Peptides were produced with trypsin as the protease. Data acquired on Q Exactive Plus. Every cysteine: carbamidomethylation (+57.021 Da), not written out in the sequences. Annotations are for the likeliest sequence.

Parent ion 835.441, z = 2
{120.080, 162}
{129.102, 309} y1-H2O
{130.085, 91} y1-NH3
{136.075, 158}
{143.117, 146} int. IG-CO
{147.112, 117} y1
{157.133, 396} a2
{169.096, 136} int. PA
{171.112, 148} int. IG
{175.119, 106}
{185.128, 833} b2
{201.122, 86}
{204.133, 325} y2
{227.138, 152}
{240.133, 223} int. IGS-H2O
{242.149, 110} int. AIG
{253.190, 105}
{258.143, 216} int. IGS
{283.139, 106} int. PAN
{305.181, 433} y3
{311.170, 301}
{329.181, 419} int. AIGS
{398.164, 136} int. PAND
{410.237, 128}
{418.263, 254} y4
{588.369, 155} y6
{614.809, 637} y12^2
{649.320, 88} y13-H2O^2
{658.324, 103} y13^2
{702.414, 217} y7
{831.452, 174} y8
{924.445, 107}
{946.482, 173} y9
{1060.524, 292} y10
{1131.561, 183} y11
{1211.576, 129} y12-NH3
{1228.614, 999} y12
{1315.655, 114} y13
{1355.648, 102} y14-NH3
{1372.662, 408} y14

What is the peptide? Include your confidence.
IAIGSPANDENGLLTGK
Estimated probability: 0.99

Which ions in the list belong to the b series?
b2.